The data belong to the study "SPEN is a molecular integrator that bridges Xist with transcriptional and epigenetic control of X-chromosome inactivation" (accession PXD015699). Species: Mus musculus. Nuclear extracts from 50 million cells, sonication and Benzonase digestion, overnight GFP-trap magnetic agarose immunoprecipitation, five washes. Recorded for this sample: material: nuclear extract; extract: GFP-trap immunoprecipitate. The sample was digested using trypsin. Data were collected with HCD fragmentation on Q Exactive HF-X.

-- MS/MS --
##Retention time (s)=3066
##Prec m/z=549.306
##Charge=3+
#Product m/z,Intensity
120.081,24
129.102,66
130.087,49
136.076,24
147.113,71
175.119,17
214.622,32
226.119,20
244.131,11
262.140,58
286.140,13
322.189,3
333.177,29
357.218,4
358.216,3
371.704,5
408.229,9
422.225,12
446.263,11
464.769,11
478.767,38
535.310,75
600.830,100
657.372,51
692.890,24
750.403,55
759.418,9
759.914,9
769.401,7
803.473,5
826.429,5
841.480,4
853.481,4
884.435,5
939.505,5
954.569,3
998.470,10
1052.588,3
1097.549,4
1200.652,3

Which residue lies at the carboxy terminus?
It is lysine (K).

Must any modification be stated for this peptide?
None.

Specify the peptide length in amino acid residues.
The peptide has 14 residues.

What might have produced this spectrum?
{"RRDISNTLIMLADK": "very high"}

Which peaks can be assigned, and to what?
147.113  y1 +K
262.140  y2 +D
333.177  y3 +A
446.263  y4 +L
803.473  y7 +LIM
214.622  b3²⁺ +RRD
371.704  b6²⁺ +ISN
422.225  b7²⁺ +T
478.767  b8²⁺ +L
535.310  b9²⁺ +I
1200.652  b10 +M
600.830  b10²⁺
657.372  b11²⁺ +L
692.890  b12²⁺ +A
750.403  b13²⁺ +D
129.102  y1-H2O
130.087  y1-NH3
244.131  y2-H2O
939.505  b8-NH3
1052.588  b9-NH3
358.216  internal-LIM

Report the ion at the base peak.
m/z 600.830 = b10²⁺; the first 10 residues (RRDISNTLIM), charge 2+.

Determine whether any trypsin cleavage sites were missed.
2, after R1 and R2.

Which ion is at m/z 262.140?
That peak, m/z 262.140, is y2: the last 2 residues (DK), charge 1+.